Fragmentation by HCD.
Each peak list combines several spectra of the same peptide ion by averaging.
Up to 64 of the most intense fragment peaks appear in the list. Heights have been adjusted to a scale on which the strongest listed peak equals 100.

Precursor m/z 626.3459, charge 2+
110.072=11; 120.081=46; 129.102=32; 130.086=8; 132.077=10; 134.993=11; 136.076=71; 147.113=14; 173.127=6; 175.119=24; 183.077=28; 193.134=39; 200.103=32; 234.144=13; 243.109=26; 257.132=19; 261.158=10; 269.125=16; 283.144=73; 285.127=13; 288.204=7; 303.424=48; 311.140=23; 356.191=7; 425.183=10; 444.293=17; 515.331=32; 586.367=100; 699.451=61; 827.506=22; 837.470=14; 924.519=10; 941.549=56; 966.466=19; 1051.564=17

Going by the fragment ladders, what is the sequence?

Precursor neutral mass is 1250.677 Da (m/z 626.3459, charge state 2+).

y ladder (C-terminus first), start = water + proton (19.018):
y1 175.119: +156.101 = R
y2 288.204: +113.085 = L/I
y(n) 444.293: +156.089 = a gap, perhaps R, or G + V
y(n) 515.331: +71.038 = A
y(n) 586.367: +71.036 = A
y(n) 699.451: +113.084 = L/I
y(n) 827.506: +128.055 = Q
y(n) 941.549: +114.043 = N
Delta mass, final y ion to intact peptide (MH+): 310.14 = a gap, perhaps F + Y

b ladder from the N-terminus, baseline proton = 1.007:
b2 311.140: +310.133 = a gap, perhaps F + Y
b3 425.183: +114.043 = N

So far the sequence reads [gap 310.133]NQLAA[gap 156.089]LR, with masses in place of the unread parts. Any L could be I.

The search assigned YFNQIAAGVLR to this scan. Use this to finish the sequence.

310.133: YF, 310.132 by calculation
156.089: GV, 156.090 by calculation
Calculated mass 1250.677 Da; observed 1250.677 Da.

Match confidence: confident, 99%
Ions assigned:
mz,ion
586.37,y6
283.14,a2
136.08,imm Y
699.45,y7
941.55,y9
120.08,imm F
200.10,internal AAG
515.33,y5
243.11,internal NQ
175.12,y1
311.14,b2
827.51,y8
444.29,y4
924.52,y9-NH3
425.18,b3
356.19,internal NQI
288.20,y2